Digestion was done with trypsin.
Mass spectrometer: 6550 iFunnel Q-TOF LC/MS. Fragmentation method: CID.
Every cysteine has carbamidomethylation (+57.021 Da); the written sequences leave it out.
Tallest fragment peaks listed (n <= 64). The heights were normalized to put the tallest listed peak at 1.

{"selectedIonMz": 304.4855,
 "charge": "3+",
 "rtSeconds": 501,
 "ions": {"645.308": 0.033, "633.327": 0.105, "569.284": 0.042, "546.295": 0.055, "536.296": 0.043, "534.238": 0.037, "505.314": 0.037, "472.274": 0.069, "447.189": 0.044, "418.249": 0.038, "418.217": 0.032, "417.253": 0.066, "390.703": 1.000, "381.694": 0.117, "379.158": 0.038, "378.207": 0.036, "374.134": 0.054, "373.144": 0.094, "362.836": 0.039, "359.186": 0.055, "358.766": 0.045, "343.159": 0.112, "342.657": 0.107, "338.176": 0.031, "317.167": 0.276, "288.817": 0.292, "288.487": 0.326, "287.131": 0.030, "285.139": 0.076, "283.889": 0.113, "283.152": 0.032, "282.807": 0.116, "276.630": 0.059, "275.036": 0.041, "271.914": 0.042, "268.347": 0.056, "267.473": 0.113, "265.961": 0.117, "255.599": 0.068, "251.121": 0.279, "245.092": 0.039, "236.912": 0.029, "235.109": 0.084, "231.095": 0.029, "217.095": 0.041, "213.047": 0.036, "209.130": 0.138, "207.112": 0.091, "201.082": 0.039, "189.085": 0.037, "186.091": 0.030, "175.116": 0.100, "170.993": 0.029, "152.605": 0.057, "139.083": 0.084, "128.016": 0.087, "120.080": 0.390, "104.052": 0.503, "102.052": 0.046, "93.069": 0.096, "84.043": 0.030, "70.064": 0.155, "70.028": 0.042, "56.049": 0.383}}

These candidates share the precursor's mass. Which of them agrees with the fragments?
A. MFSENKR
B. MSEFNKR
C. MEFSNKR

A, which is MFSENKR.

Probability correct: 0.98
Fragment ions: y1 at 175.116, y3 at 417.253, y3²⁺ at 209.130, y4 at 546.295, y5 at 633.327, y5²⁺ at 317.167, y6²⁺ at 390.703, y6-H2O²⁺ at 381.694, a2 at 251.121, immonium E-H2O at 84.043, immonium M at 104.052, immonium F at 120.080